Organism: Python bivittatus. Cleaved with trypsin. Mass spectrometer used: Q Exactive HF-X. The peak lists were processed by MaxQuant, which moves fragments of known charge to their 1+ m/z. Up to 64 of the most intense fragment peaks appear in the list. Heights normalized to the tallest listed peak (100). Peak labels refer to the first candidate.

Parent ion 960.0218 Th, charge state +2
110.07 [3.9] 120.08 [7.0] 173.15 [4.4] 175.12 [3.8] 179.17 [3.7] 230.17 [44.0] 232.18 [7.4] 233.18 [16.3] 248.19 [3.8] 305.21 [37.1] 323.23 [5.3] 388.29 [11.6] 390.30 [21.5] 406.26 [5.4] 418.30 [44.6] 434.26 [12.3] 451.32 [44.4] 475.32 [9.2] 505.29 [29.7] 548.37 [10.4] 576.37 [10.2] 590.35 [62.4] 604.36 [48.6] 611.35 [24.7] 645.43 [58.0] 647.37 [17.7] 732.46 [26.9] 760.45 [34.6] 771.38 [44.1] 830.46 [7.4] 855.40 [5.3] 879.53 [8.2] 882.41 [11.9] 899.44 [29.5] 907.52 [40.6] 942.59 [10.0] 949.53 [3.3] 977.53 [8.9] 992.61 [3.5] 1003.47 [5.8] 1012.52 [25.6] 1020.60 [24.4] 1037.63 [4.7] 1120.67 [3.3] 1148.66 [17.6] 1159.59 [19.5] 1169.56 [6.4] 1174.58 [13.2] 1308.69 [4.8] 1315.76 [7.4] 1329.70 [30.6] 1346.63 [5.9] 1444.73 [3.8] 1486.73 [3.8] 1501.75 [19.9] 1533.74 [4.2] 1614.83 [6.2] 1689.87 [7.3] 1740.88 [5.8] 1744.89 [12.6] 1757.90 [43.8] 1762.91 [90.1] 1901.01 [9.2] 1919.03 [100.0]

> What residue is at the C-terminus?
K (lysine).

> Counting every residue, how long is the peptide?
11 residues in total.

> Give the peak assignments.
451.32: y1
611.35: y2
771.38: y3
899.44: y4
1012.52: y5
1159.59: y6
1329.70: y8
1444.73: y9
1501.75: y10
418.30: b1
475.32: b2
590.35: b3
647.37: b4
760.45: b5
907.52: b6
1020.60: b7
1148.66: b8
1308.69: b9
882.41: y4-NH3
390.30: a1
732.46: a5
879.53: a6
992.61: a7
1120.67: a8
1919.03: precursor
120.08: immonium F
305.21: tag ion

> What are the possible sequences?
[TMTpro]-LGDGLFLQC[Carbamidomethyl]C[Carbamidomethyl]K[TMTpro], probability 0.99